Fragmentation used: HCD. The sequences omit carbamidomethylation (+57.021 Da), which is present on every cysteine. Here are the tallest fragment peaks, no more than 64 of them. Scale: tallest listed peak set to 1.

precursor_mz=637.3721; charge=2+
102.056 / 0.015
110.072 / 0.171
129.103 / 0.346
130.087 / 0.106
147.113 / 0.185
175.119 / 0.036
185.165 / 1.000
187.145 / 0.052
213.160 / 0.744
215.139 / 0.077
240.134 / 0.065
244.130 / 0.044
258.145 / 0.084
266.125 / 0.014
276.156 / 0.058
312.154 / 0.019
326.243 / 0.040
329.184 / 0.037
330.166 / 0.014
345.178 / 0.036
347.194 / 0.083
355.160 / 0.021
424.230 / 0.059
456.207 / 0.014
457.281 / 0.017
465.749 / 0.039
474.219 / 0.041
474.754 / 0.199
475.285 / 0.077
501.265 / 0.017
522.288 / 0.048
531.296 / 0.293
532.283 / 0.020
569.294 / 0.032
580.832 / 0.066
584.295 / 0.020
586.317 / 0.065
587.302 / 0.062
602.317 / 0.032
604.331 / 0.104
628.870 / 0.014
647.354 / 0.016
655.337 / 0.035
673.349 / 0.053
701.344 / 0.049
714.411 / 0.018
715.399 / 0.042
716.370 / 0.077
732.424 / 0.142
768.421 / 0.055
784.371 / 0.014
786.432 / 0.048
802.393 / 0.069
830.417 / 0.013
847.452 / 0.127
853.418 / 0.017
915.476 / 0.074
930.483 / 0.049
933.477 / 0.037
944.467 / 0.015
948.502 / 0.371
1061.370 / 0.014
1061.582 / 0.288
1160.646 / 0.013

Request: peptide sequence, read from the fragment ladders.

Precursor m/z 637.3721, charge 2+, neutral mass 1272.730 Da.

y ladder as read from the C-terminus, with water plus a proton (19.018) as the base:
y1 147.113: +128.095 = K
y2 276.156: +129.043 = E
y3 347.194: +71.038 = A
y4 475.285: +128.091 = K
y5 604.331: +129.046 = E
y6 732.424: +128.093 = K
y7 847.452: +115.028 = D
y8 948.502: +101.050 = T
y9 1061.582: +113.080 = L/I
y10 1160.646: +99.064 = V
Remainder from the last y ion to MH+: 113.09 = L/I

b series, read from the N-terminus, starting from a proton (1.007):
b2 213.160: +212.153 = possibly L/I + V
b3 326.243: +113.083 = L/I

Match: LVITDKEKAEK, calculated mass 1272.729 Da. The mass differences alone cannot distinguish L from I.

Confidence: firm, 99%
Assigned peaks:
185.165 a2
213.160 b2
948.502 y8
129.103 y1-H2O
531.296 y9(2+)
1061.582 y9
474.754 y8(2+)
147.113 y1
732.424 y6
847.452 y7
130.087 y1-NH3
604.331 y5
258.145 y2-H2O
347.194 y3
215.139 internal-IT
475.285 y4
580.832 y10(2+)
586.317 y5-H2O
587.302 y5-NH3
424.230 y7(2+)
276.156 y2
187.145 internal-IT-CO
930.483 y8-H2O
522.288 y9-H2O(2+)
244.130 internal-DK
715.399 y6-NH3
474.219 internal-TDKE
326.243 b3
465.749 y8-H2O(2+)
329.184 y3-H2O
345.178 internal-TDK
714.411 y6-H2O
457.281 y4-H2O
501.265 internal-DKEK
102.056 immonium E
330.166 y3-NH3
1160.646 y10
830.417 y7-NH3